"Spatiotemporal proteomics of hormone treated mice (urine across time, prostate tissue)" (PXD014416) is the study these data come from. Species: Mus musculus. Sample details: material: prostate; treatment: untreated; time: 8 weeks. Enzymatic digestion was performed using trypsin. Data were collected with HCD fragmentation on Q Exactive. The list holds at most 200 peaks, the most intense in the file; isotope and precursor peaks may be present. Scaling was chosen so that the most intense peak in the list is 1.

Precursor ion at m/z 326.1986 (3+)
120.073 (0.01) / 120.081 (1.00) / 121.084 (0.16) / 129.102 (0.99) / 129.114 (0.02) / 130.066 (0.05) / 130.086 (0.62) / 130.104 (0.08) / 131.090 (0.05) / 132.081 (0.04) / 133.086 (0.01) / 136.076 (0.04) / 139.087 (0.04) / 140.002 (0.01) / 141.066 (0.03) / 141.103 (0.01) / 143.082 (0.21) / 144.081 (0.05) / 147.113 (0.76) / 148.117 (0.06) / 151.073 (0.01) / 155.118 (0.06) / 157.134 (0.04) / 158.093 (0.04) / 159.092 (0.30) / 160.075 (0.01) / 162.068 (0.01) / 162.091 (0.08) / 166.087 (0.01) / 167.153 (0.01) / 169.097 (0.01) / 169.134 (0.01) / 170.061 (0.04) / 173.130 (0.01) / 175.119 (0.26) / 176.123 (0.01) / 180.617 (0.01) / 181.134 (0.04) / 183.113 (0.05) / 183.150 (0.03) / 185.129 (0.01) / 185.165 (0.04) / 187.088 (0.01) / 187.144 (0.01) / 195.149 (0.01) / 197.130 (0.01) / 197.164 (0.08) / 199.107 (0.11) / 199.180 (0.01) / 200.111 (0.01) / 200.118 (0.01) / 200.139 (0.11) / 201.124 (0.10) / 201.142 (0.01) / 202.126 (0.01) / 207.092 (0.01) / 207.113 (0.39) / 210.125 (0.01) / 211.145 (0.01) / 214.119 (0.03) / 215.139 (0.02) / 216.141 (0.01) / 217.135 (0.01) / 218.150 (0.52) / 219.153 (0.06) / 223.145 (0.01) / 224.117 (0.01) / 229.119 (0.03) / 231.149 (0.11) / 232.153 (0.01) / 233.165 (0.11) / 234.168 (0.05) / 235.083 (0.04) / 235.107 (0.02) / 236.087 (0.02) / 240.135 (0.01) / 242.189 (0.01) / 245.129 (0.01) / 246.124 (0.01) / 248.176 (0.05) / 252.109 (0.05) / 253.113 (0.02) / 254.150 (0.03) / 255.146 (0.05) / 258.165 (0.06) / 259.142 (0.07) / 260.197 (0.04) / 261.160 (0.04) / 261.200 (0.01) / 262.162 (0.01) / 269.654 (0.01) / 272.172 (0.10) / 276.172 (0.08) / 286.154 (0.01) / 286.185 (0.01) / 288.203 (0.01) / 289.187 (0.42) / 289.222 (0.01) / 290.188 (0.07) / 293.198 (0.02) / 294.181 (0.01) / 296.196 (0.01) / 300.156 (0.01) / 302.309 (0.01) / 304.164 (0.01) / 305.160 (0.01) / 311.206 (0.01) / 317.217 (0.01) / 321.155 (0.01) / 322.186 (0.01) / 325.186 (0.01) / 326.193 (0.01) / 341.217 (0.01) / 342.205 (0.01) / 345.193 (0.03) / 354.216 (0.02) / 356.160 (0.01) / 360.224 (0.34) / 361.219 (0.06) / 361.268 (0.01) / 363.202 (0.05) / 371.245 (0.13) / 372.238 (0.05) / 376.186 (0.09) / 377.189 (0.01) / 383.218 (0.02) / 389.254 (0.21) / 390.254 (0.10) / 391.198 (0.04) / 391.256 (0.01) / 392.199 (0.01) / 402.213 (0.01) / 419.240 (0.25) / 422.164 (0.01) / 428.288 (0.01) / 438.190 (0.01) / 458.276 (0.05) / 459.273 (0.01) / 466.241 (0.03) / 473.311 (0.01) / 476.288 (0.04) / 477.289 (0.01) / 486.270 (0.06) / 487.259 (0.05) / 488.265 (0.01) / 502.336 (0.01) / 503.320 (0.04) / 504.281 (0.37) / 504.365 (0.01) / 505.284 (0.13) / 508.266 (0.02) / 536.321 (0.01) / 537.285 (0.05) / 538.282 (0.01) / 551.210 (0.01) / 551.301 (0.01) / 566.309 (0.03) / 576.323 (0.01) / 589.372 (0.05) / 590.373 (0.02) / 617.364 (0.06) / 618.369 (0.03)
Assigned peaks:
- y1 +K, 147.113
- y2 +A, 218.150
- y3 +A, 289.187
- y4 +A, 360.224
- y4(2+), 180.617
- y5 +I, 473.311
- b2 +KF, 276.172
- b3 +I, 389.254
- b4 +D, 504.281
- b5 +I, 617.364
- y1-H2O, 129.102
- y1-NH3, 130.086
- y2-H2O, 200.139
- y2-NH3, 201.124
- y7-H2O(2+), 342.205
- b2-NH3, 259.142
- b3-H2O, 371.245
- b4-H2O, 486.270
- b4-NH3, 487.259
- a2, 248.176
- a4, 476.288
- a5, 589.372
- int. AA, 143.082
- int. IA-CO, 157.134
- int. IA, 185.129
- int. AAA, 214.119
- int. ID, 229.119
- int. FI-CO, 233.165
- int. FI, 261.160
- int. DIA, 300.156
- int. FID, 376.186
- immonium F, 120.081
- immonium F+i, 121.084
- y1-NH3+i, 131.090
- y1+i, 148.117
- y2-H2O+i, 201.142
- y2-NH3+i, 202.126
- y2+i, 219.153
- int. FI+i, 262.162
- y3+i, 290.188
- int. FID+i, 377.189
- b3+i, 390.254
- b3+2i, 391.256
- a4+i, 477.289
- b4-NH3+i, 488.265
- b4+i, 505.284
- a5+i, 590.373
- b5+i, 618.369
Top candidate: KFIDIAAAK, probability 0.99
Mods: none
Molecular formula: C46H77N11O12
Theoretical neutral mass: 975.5753 Da
Precursor error: -1.4 ppm
Bonds covered: 7 of 8
From protein: DnaJ homolog subfamily C member 3 (Dnajc3, Q91YW3)
Residues: 438-446
Observed mass: 975.574 Da
Order not shown by the fragments: K1-F2